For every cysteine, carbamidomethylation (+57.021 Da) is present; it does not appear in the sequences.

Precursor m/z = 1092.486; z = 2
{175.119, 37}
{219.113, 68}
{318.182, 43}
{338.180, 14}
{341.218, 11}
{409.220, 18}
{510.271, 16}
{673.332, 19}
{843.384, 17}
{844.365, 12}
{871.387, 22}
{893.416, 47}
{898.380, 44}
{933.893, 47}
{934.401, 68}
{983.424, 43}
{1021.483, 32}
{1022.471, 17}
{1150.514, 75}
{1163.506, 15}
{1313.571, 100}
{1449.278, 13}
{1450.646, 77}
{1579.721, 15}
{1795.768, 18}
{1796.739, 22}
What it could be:
1) FAVAGCQHYEQGYYTAYR, 0.99
Modifications: only the fixed ones
Monoisotopic mass: 2182.9531 Da
Explained intensity: 88%
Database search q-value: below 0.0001
Species: Caulobacter vibrioides
Observed mass: 2182.957 Da
Assignments: 175.119 y(1) +R, 338.180 y(2) +Y, 409.220 y(3) +A, 510.271 y(4) +T, 673.332 y(5) +Y, 893.416 y(7) +GY, 1021.483 y(8) +Q, 1150.514 y(9) +E, 1313.571 y(10) +Y, 1450.646 y(11) +H, 1795.768 y(14) +GCQ, 898.380 y(14) 2+, 933.893 y(15) 2+ +A, 983.424 y(16) 2+ +V, 219.113 b(2) +FA, 318.182 b(3) +V, 871.387 b(8), 1163.506 b(10) +YE, 934.401 y(15) 2+ 13C

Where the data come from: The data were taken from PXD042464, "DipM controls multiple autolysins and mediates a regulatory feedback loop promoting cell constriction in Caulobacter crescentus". Species sampled: Caulobacter vibrioides. Experimental condition: strain: NA1000 derivative; material: cells; extract: anti-FLAG co-immunoprecipitation after formaldehyde crosslinking. Cleavage enzyme: trypsin. Instrument = Q Exactive Plus; fragmentation = HCD.